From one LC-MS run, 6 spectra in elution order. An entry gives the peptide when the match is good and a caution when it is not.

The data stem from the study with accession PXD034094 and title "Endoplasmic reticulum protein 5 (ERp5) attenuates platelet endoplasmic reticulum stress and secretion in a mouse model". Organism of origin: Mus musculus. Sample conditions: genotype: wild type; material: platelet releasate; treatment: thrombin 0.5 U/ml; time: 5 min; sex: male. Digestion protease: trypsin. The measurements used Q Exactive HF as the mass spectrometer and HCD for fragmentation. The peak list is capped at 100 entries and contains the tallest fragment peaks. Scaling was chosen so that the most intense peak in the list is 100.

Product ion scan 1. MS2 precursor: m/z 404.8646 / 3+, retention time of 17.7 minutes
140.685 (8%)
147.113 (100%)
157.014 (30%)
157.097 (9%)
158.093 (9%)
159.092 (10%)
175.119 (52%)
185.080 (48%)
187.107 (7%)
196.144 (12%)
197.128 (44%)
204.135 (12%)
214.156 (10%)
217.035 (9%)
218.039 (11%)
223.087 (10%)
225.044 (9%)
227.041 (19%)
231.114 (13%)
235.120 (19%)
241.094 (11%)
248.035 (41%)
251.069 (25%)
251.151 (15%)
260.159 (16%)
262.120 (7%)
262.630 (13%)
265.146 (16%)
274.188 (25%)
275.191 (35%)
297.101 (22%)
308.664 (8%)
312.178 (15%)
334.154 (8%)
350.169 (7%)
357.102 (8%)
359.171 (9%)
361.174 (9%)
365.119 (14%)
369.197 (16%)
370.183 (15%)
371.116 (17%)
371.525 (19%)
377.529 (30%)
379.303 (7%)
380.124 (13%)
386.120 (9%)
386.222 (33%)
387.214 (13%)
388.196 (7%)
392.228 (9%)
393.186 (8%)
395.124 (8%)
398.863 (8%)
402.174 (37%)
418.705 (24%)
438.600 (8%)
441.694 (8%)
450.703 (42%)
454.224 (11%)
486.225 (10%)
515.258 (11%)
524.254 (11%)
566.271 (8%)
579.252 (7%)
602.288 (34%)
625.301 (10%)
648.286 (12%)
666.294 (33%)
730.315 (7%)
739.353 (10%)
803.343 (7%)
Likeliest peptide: QLAPHSEQM[+15.9949]R [0.99]
Assignments: 158.093 = y1-NH3; 175.119 = y1; 214.156 = a2; 265.146 = b5-H2O(2+); 308.664 = b6-H2O(2+); 392.228 = b4-H2O; 393.186 = int APHS; 398.863 = parent-H2O(3+); 402.174 = y6(2+); 418.705 = y7-CH4SO(2+); 441.694 = y7-H2O(2+); 450.703 = y7(2+); 454.224 = y8-CH4SO(2+); 486.225 = y8(2+); 515.258 = y4-CH4SO; 579.252 = y4; 602.288 = y5-CH4SO; 648.286 = y5-H2O; 666.294 = y5; 739.353 = y6-CH4SO; 803.343 = y6

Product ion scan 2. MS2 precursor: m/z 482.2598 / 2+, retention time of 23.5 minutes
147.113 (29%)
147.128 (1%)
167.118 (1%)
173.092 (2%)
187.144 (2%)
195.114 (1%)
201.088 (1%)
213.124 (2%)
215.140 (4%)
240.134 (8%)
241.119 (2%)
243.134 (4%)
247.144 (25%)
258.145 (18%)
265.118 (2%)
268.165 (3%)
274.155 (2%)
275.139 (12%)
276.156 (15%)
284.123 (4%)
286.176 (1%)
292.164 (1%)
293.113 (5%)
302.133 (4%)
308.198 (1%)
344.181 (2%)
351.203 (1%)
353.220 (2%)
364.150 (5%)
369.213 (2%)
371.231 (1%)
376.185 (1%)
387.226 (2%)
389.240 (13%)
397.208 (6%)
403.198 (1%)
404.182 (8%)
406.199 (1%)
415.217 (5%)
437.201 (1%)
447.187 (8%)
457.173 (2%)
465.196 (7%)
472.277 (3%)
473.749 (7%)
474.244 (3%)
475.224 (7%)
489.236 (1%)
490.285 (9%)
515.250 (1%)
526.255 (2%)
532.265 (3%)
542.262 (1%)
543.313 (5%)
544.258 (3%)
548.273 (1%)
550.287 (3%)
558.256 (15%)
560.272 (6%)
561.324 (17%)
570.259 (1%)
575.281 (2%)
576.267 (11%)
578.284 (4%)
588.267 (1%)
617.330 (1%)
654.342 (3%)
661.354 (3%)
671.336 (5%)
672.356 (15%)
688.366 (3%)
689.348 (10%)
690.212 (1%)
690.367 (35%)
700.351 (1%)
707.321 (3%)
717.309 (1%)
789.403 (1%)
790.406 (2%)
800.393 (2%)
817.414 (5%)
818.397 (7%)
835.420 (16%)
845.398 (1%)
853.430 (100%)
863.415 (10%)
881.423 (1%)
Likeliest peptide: KYE[-18.0106]ATLEK [0.60] / KYEATLE[-18.0106]K [0.15] / KYEAT[-18.0106]LEK [0.10]
Assignments (best match): 147.113 = y1; 258.145 = y2-H2O; 268.165 = int ATL-H2O; 274.155 = b2-H2O; 275.139 = b2-NH3; 276.156 = y2; 284.123 = int E[-18.0106]AT; 286.176 = int ATL; 292.164 = b2; 344.181 = int TLE; 371.231 = y3-H2O; 389.240 = y3; 397.208 = int E[-18.0106]ATL; 403.198 = b3; 415.217 = int ATLE; 447.187 = int YE[-18.0106]AT; 472.277 = y4-H2O; 473.749 = parent-NH3(2+); 490.285 = y4; 543.313 = y5-H2O; 558.256 = b5-NH3; 561.324 = y5; 575.281 = b5; 654.342 = y6-H2O; 671.336 = b6-NH3; 672.356 = y6; 688.366 = b6; 817.414 = b7; 818.397 = y7-NH3; 835.420 = y7

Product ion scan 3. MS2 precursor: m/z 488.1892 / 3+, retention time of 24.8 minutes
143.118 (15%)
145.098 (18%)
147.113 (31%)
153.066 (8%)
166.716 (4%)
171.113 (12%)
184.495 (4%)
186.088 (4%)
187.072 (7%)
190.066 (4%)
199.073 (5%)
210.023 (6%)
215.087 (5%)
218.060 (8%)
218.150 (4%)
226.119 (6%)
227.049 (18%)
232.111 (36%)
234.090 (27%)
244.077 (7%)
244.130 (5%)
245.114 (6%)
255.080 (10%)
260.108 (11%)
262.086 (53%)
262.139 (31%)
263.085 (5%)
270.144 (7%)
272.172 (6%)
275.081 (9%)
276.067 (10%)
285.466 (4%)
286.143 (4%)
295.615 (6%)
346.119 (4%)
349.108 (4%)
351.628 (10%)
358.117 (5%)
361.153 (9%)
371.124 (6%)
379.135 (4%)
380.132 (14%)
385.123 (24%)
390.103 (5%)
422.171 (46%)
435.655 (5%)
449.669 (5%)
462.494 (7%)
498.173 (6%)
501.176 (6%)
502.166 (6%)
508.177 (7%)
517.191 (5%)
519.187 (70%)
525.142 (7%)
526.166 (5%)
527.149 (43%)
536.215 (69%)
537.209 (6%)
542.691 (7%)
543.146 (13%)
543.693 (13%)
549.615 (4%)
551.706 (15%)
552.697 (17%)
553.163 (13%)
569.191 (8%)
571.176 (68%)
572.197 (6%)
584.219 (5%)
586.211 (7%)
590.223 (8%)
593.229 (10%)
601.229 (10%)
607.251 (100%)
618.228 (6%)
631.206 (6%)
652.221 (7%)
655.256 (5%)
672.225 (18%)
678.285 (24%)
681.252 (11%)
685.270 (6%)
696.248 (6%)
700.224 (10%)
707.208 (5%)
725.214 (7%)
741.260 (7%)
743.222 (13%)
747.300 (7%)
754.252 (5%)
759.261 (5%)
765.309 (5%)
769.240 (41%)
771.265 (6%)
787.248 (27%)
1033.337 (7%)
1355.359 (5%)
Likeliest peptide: TC[+57.0215]VADESAANC[+57.0215]DK with a sodium ion in place of a proton (+21.982 Da); the site is not settled [0.90]
Assignments: 143.118 = int VA-CO; 147.113 = y1; 171.113 = int VA; 186.088 = int AN; 232.111 = int C[+57.0215]V-CO; 234.090 = a2; 244.077 = b2-H2O; 244.130 = y2-H2O; 245.114 = y2-NH3; 260.108 = int C[+57.0215]V; 262.086 = b2; 262.139 = y2; 275.081 = int NC[+57.0215]; 295.615 = y5-NH3(2+); 346.119 = int ANC[+57.0215]; 361.153 = b3; 390.103 = int NC[+57.0215]D; 422.171 = y3; 519.187 = y4-NH3; 536.215 = y4; 551.706 = y10(2+); 569.191 = b5; 590.223 = y5-NH3; 607.251 = y5; 678.285 = y6; 681.252 = y12(2+); 747.300 = y7-H2O; 765.309 = y7

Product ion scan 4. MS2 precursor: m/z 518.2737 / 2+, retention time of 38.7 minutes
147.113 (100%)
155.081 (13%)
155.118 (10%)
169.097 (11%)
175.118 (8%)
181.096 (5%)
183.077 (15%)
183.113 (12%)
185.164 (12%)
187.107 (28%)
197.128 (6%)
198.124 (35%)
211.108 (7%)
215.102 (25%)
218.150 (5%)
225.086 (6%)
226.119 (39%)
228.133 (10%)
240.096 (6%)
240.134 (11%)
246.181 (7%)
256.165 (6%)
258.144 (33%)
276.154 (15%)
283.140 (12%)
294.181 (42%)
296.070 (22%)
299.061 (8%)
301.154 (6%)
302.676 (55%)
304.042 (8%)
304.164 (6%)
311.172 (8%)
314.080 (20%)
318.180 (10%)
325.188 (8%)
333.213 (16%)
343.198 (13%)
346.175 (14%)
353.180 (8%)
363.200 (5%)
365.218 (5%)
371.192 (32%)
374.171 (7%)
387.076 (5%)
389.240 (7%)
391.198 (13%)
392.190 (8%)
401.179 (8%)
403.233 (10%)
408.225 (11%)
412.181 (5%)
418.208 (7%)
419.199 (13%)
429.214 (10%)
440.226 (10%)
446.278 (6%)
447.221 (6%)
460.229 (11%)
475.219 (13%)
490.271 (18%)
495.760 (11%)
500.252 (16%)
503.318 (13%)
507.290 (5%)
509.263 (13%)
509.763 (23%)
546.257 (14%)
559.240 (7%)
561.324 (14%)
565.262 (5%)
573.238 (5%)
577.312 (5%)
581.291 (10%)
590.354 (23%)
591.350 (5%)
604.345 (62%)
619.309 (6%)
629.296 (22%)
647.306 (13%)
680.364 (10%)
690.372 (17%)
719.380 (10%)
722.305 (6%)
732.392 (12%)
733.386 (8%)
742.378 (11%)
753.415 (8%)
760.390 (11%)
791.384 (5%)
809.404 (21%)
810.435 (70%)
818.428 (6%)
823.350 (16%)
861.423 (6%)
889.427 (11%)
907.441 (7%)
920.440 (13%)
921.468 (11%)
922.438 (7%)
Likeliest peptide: [+26.0157]-AQGYSGLSVK [0.90]
Assignments: 147.113 = y1; 198.124 = a2; 226.119 = b2; 240.134 = int SGL-H2O; 246.181 = y2; 258.144 = int SGL; 283.140 = b3; 333.213 = y3; 503.318 = y5; 509.763 = parent-NH3(2+); 590.354 = y6; 753.415 = y7; 810.435 = y8; 921.468 = y9-NH3

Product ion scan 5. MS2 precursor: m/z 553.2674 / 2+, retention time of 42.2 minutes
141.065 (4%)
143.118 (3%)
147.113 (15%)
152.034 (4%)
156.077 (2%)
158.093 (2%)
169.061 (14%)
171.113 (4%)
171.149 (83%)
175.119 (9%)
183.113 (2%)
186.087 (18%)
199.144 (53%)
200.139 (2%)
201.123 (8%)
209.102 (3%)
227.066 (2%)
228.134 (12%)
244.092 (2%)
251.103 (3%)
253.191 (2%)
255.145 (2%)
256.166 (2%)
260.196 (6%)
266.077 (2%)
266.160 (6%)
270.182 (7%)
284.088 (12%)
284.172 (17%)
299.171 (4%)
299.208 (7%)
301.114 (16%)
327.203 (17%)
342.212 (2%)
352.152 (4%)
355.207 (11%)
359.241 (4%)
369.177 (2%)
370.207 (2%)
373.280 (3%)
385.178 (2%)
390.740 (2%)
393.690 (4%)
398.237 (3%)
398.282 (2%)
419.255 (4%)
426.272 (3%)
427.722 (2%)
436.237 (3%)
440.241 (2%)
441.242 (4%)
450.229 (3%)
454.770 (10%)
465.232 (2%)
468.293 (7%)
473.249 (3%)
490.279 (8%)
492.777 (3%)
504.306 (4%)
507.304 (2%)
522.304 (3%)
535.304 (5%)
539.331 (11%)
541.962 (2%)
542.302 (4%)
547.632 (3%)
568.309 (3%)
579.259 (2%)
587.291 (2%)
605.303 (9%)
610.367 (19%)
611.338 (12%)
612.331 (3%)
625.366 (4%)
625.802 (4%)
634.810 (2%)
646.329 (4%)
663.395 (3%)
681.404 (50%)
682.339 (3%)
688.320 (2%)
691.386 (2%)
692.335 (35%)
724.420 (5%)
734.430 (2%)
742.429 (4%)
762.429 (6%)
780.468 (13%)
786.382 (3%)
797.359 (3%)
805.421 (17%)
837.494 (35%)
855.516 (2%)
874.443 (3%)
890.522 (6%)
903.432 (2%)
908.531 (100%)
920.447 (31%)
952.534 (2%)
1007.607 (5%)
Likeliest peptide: GQDLSS[+27.9949]PAFR [0.90]
Assignments: 158.093 = a2; 169.061 = b2-NH3; 175.119 = y1; 186.087 = b2; 284.088 = b3-NH3; 301.114 = b3; 473.249 = y4-NH3; 490.279 = y4; 587.291 = y5-H2O; 605.303 = y5; 692.335 = y6; 805.421 = y7; 920.447 = y8

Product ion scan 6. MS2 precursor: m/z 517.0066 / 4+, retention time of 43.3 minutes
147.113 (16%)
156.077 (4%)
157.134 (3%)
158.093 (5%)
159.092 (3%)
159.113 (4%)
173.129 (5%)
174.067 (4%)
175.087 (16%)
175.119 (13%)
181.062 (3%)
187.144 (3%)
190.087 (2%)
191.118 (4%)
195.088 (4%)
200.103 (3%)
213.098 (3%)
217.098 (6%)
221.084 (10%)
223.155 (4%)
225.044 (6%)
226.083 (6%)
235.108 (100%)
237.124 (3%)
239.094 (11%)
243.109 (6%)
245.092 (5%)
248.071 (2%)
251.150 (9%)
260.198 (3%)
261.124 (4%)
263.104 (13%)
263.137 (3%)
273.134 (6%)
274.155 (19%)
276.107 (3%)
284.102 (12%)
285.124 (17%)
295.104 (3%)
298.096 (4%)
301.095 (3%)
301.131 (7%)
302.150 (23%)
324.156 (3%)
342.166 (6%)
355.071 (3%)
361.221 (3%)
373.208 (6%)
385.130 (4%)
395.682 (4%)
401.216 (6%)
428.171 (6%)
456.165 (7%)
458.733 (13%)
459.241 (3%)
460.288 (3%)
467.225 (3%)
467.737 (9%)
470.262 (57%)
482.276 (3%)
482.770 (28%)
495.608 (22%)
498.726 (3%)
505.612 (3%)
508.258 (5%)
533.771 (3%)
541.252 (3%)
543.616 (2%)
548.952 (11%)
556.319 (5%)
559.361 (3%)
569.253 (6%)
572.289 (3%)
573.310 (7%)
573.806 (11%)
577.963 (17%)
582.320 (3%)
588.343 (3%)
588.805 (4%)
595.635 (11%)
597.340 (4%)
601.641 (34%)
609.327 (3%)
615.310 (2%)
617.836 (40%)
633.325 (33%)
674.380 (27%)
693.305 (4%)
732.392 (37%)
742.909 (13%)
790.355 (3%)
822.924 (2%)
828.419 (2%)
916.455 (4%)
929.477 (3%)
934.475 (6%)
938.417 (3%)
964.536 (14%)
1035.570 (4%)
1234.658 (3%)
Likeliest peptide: DFASC[+57.0215]HLAQAPNH[+57.0215]VVVSR [0.70] / another sequence or form [0.30]
Assignments: 158.093 = y1-NH3; 175.119 = y1; 200.103 = int AQ; 223.155 = int HL-CO; 235.108 = a2; 245.092 = b2-H2O; 248.071 = int SC[+57.0215]; 251.150 = int HL; 263.104 = b2; 298.096 = int C[+57.0215]H; 361.221 = y3; 385.130 = int SC[+57.0215]H; 456.165 = int ASC[+57.0215]H; 460.288 = y4; 482.770 = y8(2+); 495.608 = y13(3+); 548.952 = y14(3+); 559.361 = y5; 573.310 = y10-H2O(2+); 573.806 = y10-NH3(2+); 577.963 = y15(3+); 582.320 = y10(2+); 601.641 = y16(3+); 609.327 = y11-NH3(2+); 617.836 = y11(2+); 674.380 = y12(2+); 742.909 = y13(2+); 822.924 = y14(2+); 964.536 = y8; 1035.570 = y9; 1234.658 = y11